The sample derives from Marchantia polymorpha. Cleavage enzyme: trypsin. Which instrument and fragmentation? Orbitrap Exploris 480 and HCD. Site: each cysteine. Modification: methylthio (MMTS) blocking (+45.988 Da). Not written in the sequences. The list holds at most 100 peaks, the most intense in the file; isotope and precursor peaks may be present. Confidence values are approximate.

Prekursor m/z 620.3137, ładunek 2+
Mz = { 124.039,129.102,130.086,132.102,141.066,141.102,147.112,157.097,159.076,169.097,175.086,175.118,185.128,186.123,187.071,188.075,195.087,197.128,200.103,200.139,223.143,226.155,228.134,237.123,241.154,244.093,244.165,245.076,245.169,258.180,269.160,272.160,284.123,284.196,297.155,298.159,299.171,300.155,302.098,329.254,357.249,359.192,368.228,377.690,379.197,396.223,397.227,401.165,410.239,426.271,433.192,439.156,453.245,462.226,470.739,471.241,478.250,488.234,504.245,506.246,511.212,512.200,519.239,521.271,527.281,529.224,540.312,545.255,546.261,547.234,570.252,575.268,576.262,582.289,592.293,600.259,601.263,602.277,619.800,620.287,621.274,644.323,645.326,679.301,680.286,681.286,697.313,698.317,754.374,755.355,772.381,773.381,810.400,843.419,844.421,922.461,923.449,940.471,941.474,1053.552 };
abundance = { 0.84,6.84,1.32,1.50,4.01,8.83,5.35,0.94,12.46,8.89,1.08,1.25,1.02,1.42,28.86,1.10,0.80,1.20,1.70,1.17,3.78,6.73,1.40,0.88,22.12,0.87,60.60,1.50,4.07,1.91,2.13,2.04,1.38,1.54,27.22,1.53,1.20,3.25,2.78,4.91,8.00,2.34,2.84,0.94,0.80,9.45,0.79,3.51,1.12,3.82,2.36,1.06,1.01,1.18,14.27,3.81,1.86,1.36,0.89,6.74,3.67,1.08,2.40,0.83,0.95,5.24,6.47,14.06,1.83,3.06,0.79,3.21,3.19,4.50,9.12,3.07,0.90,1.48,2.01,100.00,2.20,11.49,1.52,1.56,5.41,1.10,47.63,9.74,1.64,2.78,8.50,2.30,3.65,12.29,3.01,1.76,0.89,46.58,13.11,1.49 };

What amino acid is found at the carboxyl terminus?
Residue: lysine (K).

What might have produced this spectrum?
1. GEIPAQVGEDPK (near certain, 99%)

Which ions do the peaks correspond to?
y1 at 147.112, y2 at 244.165, y3 at 359.192, y4 at 488.234, y5 at 545.255, y6 at 644.323, y7 at 772.381, y8 at 843.419, y9 at 940.471, y9^2 at 470.739, y10 at 1053.552, y10^2 at 527.281, b2 at 187.071, b3 at 300.155, y1-18 at 129.102, y1-17 at 130.086, y2-18 at 226.155, y7-18 at 754.374, y7-17 at 755.355, y7-18^2 at 377.690, y9-18 at 922.461, y9-17 at 923.449, y9-17^2 at 462.226, b4-18 at 379.197, a2 at 159.076, a3 at 272.160, PA-28 internal at 141.102, VG internal at 157.097, PA internal at 169.097, AQ internal at 200.103, QV-28 internal at 200.139, QV internal at 228.134, ED internal at 245.076, PAQ internal at 297.155, AQV internal at 299.171, GED internal at 302.098, PAQV internal at 396.223, VGED internal at 401.165, IPAQ internal at 410.239, PAQVG internal at 453.245, PAQVGE internal at 582.289, b2 iso1 at 188.075, y2 iso1 at 245.169, PAQ internal iso1 at 298.159, PAQV internal iso1 at 397.227, y9^2 iso1 at 471.241, y5 iso1 at 546.261, y6 iso1 at 645.326, y7 iso1 at 773.381, y8 iso1 at 844.421, y9 iso1 at 941.474

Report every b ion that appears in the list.
b2 and b3.